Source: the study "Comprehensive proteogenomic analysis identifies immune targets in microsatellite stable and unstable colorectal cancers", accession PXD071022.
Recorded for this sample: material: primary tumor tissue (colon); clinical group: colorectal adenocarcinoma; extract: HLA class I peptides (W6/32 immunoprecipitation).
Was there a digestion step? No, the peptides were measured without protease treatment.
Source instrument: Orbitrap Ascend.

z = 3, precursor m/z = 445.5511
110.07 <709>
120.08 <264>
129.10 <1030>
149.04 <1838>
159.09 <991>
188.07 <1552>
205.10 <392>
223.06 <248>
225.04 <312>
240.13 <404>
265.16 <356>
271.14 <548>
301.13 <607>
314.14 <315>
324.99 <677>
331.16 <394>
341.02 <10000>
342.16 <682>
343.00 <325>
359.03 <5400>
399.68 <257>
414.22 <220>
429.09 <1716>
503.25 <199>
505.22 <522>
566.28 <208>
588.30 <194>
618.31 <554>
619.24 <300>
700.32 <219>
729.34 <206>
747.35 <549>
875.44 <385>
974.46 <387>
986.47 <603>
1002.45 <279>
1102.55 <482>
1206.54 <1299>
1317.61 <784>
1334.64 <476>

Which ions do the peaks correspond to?
205.10 y1 +W; 342.16 y2 +H; 505.22 y3 +Y; 618.31 y4 +I; 747.35 y5 +E; 875.44 y6 +K; 1206.54 y9 +SDE; 331.16 b3 +KSD; 588.30 b5 +EK; 729.34 y5-H2O; 986.47 y7-H2O; 314.14 b3-NH3; 700.32 b6-NH3; 1334.64 p; 414.22 internal IYH; 110.07 imm. H; 159.09 imm. W

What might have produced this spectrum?
  KSDEKEIYHW - 99%